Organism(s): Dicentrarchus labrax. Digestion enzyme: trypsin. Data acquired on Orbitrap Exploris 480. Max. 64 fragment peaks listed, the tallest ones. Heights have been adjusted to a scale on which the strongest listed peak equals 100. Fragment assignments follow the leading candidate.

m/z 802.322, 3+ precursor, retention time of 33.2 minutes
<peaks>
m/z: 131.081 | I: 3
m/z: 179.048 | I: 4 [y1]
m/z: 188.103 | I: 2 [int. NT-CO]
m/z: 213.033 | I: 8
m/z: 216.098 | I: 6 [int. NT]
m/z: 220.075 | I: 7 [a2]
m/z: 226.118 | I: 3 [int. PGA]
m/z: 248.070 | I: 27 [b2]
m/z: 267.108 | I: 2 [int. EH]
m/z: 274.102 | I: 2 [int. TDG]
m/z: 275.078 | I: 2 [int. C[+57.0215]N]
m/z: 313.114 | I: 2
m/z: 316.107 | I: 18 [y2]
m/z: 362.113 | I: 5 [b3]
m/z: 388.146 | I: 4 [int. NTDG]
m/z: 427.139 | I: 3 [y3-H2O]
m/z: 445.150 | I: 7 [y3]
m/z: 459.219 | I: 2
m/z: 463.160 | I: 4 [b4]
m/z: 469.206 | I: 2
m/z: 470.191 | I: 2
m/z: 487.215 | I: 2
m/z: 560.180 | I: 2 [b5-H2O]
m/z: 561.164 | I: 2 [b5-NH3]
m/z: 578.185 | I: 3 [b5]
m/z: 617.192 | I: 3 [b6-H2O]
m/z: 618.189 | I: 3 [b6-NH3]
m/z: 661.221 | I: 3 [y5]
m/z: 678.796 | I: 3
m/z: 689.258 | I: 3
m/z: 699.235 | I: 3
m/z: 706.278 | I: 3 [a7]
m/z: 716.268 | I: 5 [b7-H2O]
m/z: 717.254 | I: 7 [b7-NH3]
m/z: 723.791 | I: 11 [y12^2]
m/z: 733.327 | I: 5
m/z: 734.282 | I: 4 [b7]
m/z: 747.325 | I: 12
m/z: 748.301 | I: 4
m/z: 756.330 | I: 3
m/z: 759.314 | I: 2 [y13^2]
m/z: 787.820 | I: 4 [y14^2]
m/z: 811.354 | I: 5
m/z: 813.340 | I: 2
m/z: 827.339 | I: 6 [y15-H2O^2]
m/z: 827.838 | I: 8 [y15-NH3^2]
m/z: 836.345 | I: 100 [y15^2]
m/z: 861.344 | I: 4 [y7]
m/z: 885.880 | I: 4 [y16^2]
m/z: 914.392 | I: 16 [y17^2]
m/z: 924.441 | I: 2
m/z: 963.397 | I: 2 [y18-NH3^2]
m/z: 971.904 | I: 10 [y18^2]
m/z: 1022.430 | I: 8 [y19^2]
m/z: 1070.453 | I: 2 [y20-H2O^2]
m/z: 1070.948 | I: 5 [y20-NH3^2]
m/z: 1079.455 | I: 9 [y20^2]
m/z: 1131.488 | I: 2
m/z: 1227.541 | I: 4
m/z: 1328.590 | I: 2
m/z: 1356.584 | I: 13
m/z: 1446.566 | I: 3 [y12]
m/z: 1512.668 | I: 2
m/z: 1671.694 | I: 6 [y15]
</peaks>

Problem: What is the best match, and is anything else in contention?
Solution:
* SC[+57.0215]NTDGVPGAPC[+57.0215]RGDISSEEHC[+57.0215] (prob. 99%)

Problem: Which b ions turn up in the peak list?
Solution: b2, b3, b4, b5 and b7.

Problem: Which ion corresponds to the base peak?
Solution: What appears at m/z 836.345 is y15^2, namely the last 15 residues (PGAPCRGDISSEEHC), charge 2+.

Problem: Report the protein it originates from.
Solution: Complement component C9 (A0A8C4F532), residues 633 to 654.

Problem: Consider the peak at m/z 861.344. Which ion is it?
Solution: It is y7 at m/z 861.344: the last 7 residues (ISSEEHC), charge 1+.